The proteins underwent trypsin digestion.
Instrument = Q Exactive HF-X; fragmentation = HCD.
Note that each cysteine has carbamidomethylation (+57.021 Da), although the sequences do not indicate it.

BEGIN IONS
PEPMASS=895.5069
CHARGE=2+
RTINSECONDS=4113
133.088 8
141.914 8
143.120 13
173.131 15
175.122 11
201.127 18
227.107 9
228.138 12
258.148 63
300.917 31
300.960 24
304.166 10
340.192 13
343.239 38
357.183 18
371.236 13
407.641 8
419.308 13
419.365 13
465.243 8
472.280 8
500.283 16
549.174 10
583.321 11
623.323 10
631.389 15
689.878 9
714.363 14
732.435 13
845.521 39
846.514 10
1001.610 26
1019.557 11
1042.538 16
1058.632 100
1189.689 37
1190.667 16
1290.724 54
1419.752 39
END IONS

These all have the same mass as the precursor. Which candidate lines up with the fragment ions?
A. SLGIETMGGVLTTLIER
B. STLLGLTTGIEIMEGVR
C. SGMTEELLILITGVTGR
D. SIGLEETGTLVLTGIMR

Candidate A.

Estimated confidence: secure
Assignments:
y1 175.122
y2 304.166
y5 631.389
y6 732.435
y7 845.521
y9 1001.610
y10 1058.632
y11 1189.689
y12 1290.724
y13 1419.752
b2 201.127
b3 258.148
b4 371.236
b5 500.283
b6-H2O 583.321
b7-H2O 714.363
a2 173.131
a4 343.239
a5 472.280